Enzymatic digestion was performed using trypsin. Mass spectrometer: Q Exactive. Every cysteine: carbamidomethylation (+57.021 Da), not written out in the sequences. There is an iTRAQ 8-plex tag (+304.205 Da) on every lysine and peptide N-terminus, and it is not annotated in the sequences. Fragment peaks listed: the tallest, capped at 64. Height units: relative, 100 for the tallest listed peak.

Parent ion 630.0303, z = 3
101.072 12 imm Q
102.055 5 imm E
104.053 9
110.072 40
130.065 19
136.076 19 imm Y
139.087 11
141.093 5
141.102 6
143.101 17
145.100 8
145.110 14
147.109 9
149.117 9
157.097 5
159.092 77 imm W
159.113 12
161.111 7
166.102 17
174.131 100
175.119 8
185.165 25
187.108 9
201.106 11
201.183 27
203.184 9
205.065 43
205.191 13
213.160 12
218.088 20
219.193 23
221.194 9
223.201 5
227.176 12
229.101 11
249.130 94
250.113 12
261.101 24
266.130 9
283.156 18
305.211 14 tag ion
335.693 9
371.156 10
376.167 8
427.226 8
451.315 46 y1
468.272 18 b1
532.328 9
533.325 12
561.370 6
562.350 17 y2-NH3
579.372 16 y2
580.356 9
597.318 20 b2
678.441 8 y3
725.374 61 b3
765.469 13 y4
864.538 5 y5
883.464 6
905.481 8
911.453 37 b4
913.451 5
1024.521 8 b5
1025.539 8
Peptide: YEQWIVSVQK
ID confidence: 99%
Mods: only the fixed ones
Chemical formula: C74[13C]14H138N20[15N]2O23
Precursor error: -1.3 ppm
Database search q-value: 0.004
From protein: Activating signal cointegrator 1 complex subunit 3 (RIG-I, F8QPI3)